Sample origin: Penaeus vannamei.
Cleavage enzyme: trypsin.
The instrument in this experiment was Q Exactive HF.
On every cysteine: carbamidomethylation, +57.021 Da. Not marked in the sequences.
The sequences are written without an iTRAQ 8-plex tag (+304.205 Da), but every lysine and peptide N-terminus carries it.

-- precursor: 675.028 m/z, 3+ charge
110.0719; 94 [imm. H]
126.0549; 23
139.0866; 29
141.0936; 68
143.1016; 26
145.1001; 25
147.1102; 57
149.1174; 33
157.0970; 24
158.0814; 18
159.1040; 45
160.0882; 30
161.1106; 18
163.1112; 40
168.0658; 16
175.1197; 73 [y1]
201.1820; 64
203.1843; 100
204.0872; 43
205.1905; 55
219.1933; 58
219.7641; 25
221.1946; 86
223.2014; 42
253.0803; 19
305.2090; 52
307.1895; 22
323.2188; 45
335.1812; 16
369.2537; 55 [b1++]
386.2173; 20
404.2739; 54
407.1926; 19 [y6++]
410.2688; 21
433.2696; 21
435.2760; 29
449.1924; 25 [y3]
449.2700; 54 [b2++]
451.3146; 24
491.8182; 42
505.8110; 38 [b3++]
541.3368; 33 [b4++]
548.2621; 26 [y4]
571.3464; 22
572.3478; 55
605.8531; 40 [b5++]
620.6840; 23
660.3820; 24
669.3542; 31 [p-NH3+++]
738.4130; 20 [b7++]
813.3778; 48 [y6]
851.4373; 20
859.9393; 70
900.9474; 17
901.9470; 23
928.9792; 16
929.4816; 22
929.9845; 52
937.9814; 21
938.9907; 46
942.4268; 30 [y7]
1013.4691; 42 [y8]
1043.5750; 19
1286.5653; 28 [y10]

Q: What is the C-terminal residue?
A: R (arginine).

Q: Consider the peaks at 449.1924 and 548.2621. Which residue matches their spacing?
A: The spacing comes out at 99.0697. That corresponds to valine (V), residue mass 99.0684.

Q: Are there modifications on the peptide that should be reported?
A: Modifications to report: none.

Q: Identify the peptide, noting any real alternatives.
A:
1. KCIAEHQVCNR - 0.99